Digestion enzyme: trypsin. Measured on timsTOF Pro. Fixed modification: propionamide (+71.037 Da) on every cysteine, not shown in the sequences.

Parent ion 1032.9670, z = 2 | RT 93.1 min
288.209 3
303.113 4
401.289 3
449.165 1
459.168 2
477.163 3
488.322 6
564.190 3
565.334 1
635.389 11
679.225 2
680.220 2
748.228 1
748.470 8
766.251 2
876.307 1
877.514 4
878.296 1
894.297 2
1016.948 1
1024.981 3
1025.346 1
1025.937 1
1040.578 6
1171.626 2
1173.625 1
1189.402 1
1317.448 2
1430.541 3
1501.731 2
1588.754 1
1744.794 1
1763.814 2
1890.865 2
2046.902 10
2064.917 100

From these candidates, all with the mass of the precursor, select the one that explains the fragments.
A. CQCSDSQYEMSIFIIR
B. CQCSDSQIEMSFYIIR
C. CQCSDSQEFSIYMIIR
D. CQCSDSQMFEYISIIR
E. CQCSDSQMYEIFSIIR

Selected: E, CQCSDSQMYEIFSIIR.

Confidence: 0.99
Assigned peaks: 303.113 -> b2 | 401.289 -> y3 | 449.165 -> a3 | 477.163 -> b3 | 488.322 -> y4 | 564.190 -> b4 | 635.389 -> y5 | 679.225 -> b5 | 748.228 -> b6-H2O | 748.470 -> y6 | 766.251 -> b6 | 876.307 -> b7-H2O | 877.514 -> y7 | 894.297 -> b7 | 1025.346 -> b8 | 1040.578 -> y8 | 1171.626 -> y9 | 1317.448 -> b10 | 1430.541 -> b11 | 1501.731 -> y12 | 1588.754 -> y13 | 1744.794 -> y14-H2O | 1890.865 -> y15 | 2064.917 -> precursor